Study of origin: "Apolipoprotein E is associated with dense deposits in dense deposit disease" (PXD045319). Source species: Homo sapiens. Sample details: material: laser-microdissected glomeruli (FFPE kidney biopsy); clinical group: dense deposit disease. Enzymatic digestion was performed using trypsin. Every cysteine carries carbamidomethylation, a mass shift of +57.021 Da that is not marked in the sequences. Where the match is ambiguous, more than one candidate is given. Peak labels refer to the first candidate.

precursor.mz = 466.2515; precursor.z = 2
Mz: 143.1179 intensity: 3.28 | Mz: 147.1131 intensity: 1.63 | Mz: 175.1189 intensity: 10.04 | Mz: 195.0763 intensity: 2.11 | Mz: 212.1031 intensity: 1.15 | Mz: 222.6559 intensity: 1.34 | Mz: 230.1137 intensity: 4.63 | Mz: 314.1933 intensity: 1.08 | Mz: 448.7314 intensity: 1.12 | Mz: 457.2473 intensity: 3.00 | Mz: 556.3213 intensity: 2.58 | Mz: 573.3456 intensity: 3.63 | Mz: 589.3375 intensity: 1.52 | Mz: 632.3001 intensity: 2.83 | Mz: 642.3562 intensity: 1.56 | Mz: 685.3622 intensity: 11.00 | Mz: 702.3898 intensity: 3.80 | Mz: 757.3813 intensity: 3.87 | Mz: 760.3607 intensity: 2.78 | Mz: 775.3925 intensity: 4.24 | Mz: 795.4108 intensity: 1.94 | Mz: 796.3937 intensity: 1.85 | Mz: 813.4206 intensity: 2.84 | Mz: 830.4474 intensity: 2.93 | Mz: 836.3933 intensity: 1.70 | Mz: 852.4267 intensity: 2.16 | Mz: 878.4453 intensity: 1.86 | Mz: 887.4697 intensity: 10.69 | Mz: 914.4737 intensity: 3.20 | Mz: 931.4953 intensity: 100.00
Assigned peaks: 175.1189 is y1, 212.1031 is b2-H2O, 230.1137 is b2, 314.1933 is y2-NH3, 457.2473 is parent-H2O²⁺, 556.3213 is y4-NH3, 573.3456 is y4, 685.3622 is y5-NH3, 702.3898 is y5, 757.3813 is b6, 813.4206 is y6-NH3, 830.4474 is y6, 931.4953 is parent
Assignment: TQEELRR, 99%
Chemical formula: C37H66N14O14
Precursor error: +0.2 ppm
Cleavages seen: 4 of 6
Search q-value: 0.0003
Protein's organism: Homo sapiens
Measured neutral mass: 930.488 Da
Order taken from the database: E4-R6